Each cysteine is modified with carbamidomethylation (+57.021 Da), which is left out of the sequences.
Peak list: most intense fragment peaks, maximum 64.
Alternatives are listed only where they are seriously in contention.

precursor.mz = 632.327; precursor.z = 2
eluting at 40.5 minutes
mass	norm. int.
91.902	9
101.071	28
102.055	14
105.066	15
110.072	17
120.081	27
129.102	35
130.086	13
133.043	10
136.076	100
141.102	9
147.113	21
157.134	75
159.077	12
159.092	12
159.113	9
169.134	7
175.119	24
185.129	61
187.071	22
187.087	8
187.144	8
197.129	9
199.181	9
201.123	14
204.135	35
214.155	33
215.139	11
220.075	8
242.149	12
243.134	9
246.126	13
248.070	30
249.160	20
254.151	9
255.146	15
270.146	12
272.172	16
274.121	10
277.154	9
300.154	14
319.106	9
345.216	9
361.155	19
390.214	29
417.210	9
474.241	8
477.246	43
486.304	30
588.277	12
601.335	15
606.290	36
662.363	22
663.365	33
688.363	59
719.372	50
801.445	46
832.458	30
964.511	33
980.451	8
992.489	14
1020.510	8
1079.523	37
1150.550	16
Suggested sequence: IASCLLESWGK, probability 99%
Chemical formula: C56H90N14O17S | Calculated monoisotopic mass: 1262.6329 Da | Protein's organism: Homo sapiens | Measured neutral mass: 1262.639 Da | Residues whose order the peaks leave open: none
Ions assigned: 147.11 (y1 +K); 204.14 (y2 +G); 390.21 (y3 +W); 477.25 (y4 +S); 606.29 (y5 +E); 719.37 (y6 +L); 832.46 (y7 +L); 992.49 (y8 +C); 1079.52 (y9 +S); 1150.55 (y10 +A); 185.13 (b2 +IA); 129.10 (y1-H2O); 130.09 (y1-NH3); 588.28 (y5-H2O); 254.15 (b3-H2O); 157.13 (a2); 319.11 (int ASC); 361.16 (int SCL); 474.24 (int SCLL); 102.06 (E immonium); 133.04 (C(cam) immonium); 159.09 (W immonium)

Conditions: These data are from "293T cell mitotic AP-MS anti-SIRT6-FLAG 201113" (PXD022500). Derived from Homo sapiens. Recorded for this sample: strain: HEK293T; material: cells; treatment: paclitaxel (mitotic arrest); time: mitosis; medium: DMEM with 10% fetal bovine serum; extract: anti-FLAG immunoprecipitation, in-gel digest. Protein digestion was performed with trypsin. MS instrument: Q Exactive HF | fragmentation: HCD.